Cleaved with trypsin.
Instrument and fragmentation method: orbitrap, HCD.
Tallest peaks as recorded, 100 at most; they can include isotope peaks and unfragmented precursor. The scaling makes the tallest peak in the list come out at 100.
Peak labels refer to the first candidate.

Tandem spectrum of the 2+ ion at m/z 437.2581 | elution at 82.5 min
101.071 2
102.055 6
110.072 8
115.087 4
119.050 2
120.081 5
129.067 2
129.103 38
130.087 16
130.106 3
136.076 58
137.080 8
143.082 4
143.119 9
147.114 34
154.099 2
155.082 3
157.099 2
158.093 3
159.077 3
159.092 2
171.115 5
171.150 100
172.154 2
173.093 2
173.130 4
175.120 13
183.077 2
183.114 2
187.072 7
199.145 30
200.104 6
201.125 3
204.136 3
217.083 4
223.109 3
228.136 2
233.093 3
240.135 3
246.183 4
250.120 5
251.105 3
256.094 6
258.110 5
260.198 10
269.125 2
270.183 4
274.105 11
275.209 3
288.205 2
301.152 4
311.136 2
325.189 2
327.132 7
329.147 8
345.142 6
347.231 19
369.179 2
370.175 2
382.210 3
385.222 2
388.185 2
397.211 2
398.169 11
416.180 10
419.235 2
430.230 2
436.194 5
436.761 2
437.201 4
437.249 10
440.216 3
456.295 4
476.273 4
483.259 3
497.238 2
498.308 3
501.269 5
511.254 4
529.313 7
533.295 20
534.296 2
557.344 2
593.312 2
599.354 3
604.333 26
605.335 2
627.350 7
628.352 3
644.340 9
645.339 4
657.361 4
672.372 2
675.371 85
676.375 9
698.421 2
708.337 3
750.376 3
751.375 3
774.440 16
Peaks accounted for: 147.114 y1, 260.198 y2, 347.231 y3, 476.273 y4, 533.295 y5, 604.333 y6, 675.371 y7, 774.440 y8, 199.145 b2, 270.183 b3, 129.103 y1-H2O, 130.087 y1-NH3, 657.361 y7-H2O, 171.150 a2, 101.071 internal AG-CO, 115.087 internal AA-CO, 129.067 internal AG, 143.082 internal AA, 143.119 internal VA-CO, 159.077 internal GE-CO, 171.115 internal VA, 173.130 internal SI-CO, 183.114 internal SI-H2O, 187.072 internal GE, 200.104 internal AAG, 201.125 internal SI, 217.083 internal ES, 256.094 internal GES-H2O, 258.110 internal AGE, 274.105 internal GES, 329.147 internal AAGE, 345.142 internal AGES, 102.055 E immonium, 130.106 y1-H2O 13C, 172.154 a2 13C, 534.296 y5 13C, 605.335 y6 13C, 676.375 y7 13C
First choice: VVAAGESIK
Certainty: very high, 99%
Other contenders: n/a
Formula: C38H68N10O13 | Monoisotopic mass: 872.4967 Da | Error: +5.6 ppm | Explained intensity: 64% | Backbone bonds with an ion: 8 of 8 | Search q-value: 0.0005